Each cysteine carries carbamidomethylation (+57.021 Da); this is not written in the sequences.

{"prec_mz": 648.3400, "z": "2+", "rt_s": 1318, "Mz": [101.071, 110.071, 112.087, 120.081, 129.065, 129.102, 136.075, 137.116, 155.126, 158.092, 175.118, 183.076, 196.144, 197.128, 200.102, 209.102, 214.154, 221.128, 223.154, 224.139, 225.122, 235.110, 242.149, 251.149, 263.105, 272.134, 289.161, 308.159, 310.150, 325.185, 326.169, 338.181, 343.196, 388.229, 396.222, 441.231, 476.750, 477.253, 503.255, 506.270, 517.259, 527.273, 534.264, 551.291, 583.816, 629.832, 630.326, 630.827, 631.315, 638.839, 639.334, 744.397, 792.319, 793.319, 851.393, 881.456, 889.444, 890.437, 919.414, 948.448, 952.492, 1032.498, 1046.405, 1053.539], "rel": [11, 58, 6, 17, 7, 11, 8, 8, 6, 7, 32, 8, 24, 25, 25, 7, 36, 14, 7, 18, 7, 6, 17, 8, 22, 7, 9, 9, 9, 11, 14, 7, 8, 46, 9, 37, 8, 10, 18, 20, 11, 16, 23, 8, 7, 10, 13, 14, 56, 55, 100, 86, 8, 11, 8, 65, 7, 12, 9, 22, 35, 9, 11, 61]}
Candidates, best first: {"QLTAHLQDVNR as its M+1 isotope": "90%"}
PTMs: none
Monoisotopic mass: 1293.6789 Da
Bond coverage: 10 of 10
Source protein: Dynactin subunit 1 (DCTN1, Q14203)
Residues: 522-532
Observed mass: 1294.665 Da (M+1 peak)
Residues whose order the peaks leave open: none
Fragment ions:
639.33: parent-NH3++
744.40: y6
881.46: y7
1053.54: y9
110.07: imm H
631.32: y5
638.84: parent-H2O++
388.23: y3
441.23: y7++
214.15: a2
952.49: y8
175.12: y1
534.26: b5-NH3
503.26: y4
224.14: b2-H2O
242.15: b2
527.27: y9++
326.17: b3-NH3
890.44: b8-NH3
325.19: b3-H2O
101.07: a1
477.25: y8++ M+1
310.15: int. TAH
396.22: b4-H2O
289.16: y2
251.15: int. HL
343.20: b3
551.29: b5
476.75: y8++
209.10: int. AH
583.82: y10++
889.44: b8-H2O
272.13: y2-NH3
223.15: int. HL-CO
225.12: b2-NH3
158.09: y1-NH3
112.09: imm R-NH3

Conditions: The sample was sourced from Homo sapiens. Conditions of this sample: strain: HEK293; material: cells; extract: total proteome; method: SILAC labelling; fraction: 12. The digestion used trypsin. Fragmented by HCD.